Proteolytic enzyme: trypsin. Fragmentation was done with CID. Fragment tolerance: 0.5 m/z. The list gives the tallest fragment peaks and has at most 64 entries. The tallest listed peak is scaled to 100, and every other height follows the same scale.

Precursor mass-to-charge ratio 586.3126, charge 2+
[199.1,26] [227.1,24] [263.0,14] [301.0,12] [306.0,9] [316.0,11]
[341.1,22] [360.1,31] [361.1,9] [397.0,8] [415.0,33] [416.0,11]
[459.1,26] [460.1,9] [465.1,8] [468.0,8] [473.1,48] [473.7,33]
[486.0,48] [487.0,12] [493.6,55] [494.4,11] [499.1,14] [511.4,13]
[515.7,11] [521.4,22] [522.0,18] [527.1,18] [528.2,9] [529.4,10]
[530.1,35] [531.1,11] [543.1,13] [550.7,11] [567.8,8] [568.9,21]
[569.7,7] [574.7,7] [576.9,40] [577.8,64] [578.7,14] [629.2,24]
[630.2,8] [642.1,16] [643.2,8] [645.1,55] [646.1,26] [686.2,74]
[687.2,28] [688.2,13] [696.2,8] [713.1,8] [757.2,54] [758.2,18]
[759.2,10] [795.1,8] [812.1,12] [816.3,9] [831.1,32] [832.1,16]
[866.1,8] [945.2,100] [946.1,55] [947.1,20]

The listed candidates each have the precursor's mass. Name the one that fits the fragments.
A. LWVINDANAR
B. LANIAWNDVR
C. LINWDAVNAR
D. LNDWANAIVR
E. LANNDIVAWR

Selected: C, LINWDAVNAR.

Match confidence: 0.95
Ions assigned:
199.1  a2
227.1  b2
341.1  b3
360.1  y3
361.1  y3 M+1
459.1  y4
460.1  y4 M+1
473.1  y8²⁺
499.1  a4
527.1  b4
530.1  y5
531.1  y5 M+1
576.9  parent-H2O²⁺
642.1  b5
643.2  b5 M+1
645.1  y6
646.1  y6 M+1
696.2  b6-NH3
713.1  b6
795.1  b7-NH3
812.1  b7
831.1  y7
832.1  y7 M+1
945.2  y8
946.1  y8 M+1